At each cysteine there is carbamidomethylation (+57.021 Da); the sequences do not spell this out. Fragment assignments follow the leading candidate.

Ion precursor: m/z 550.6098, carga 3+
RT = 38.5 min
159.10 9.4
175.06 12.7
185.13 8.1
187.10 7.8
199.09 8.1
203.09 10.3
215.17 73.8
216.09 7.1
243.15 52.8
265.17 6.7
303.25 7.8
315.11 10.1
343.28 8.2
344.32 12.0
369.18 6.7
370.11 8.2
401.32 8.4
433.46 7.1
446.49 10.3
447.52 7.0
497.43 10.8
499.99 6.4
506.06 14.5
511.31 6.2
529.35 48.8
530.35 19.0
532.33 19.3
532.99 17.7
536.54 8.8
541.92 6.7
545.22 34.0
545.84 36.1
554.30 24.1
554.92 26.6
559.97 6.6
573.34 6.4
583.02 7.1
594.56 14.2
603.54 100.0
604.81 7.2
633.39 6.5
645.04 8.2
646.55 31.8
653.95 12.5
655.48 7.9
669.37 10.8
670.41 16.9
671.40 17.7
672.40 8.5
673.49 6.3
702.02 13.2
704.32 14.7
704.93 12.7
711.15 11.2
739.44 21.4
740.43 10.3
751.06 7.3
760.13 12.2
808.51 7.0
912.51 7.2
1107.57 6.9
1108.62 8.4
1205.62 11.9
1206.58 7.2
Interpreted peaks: 303.25: y2 +RK | 529.35: y4 +PE | 265.17: y4++ | 739.44: y6 +PL | 1108.62: y9 +TTS[Phospho] | 554.92: y9++ | 1205.62: y10 +P | 603.54: y10++ | 653.95: y11++ +T | 704.32: y12++ +T | 243.15: b2 +LE | 344.32: b3 +T | 511.31: y4-H2O | 808.51: y7-H3PO4 | 506.06: y9-H3PO4++ | 545.84: y9-H2O++ | 1107.57: y10-H3PO4 | 554.30: y10-H3PO4++ | 604.81: y11-H3PO4++ | 645.04: y11-H2O++ | 655.48: y12-H3PO4++ | 760.13: y13-H2O++ | 215.17: a2 | 530.35: y4 isotope | 740.43: y6 isotope | 1206.58: y10 isotope
Putative peptide: LETTPTTS[Phospho]PLPERK - likely; LETTPT[Phospho]TSPLPERK - long shot; LETTPTT[Phospho]SPLPERK - long shot

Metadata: The biological source of the sample is Homo sapiens. Recorded for this sample: strain: HEK293T; material: cells; treatment: biotin; extract: streptavidin pull-down of biotinylated proteins. Peptides were produced with trypsin as the protease. The peptide ions were fragmented by HCD; the mass spectrometer was Orbitrap Fusion. Fragment m/z values are accurate only to about 0.5.